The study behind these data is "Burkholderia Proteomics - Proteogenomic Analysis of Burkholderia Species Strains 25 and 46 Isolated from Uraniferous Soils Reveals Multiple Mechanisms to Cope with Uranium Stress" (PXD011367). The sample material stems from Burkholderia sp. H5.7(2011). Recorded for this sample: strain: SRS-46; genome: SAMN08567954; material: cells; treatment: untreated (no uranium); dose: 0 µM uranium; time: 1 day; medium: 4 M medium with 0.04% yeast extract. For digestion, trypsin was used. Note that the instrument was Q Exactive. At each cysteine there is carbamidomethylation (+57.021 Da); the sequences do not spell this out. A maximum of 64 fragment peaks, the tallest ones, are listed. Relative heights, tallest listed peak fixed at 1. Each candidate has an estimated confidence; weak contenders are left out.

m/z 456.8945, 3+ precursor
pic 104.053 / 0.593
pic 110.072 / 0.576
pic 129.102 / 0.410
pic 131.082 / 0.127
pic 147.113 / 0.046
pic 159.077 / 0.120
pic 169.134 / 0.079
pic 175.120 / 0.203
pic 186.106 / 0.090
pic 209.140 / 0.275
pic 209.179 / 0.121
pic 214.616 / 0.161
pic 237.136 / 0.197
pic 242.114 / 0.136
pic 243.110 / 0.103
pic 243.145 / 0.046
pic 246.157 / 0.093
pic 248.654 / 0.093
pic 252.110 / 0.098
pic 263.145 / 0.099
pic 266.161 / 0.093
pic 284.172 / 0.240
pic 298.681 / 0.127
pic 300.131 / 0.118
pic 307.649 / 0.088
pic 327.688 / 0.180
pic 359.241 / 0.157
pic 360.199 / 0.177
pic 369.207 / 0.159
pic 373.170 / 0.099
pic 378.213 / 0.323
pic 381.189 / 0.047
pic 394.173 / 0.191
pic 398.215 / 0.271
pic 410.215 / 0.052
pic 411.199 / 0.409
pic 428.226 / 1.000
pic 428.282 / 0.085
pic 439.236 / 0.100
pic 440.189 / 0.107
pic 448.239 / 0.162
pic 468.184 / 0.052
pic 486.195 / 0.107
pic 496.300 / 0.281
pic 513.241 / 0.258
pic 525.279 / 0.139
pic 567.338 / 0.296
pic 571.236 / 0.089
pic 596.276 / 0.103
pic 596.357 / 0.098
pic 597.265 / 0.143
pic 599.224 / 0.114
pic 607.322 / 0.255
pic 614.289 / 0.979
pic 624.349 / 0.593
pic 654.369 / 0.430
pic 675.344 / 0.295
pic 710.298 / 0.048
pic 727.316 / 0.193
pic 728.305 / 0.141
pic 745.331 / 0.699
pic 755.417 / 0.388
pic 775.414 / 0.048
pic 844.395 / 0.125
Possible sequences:
1) KNQGPVMTDNHK, high
Molecular formula: C56H93N19O19S | Matched intensity: 61% | Cleavages seen: 10 of 11 | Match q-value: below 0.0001 | Order not fixed by the main ion series: K1-N2
Labelled peaks: 104.053 (M immonium); 110.072 (H immonium); 129.102 (y1-H2O); 147.113 (y1); 186.106 (b3(2+)); 214.616 (b4(2+)); 243.110 (internal NQ); 243.145 (b2); 252.110 (internal NH); 263.145 (b5(2+)); 266.161 (y2-H2O); 284.172 (y2); 300.131 (internal NQG); 307.649 (y5(2+)); 373.170 (y6(2+)); 381.189 (y3-NH3); 398.215 (y3); 410.215 (b4-H2O); 411.199 (b4-NH3); 428.226 (b4); 468.184 (internal TDNH); 513.241 (y4); 525.279 (b5); 596.276 (y5-H2O); 597.265 (y5-NH3); 607.322 (b6-NH3); 614.289 (y5); 624.349 (b6); 727.316 (y6-H2O); 728.305 (y6-NH3); 745.331 (y6); 844.395 (y7)
Probable second peptide in the scan: GTTSAHLAR/2 at m/z 457.25, with 159.077 (b2); 175.120 (y1); 246.157 (y2); 359.241 (y3); 496.300 (y4); 567.338 (y5); 654.369 (y6); 755.417 (y7)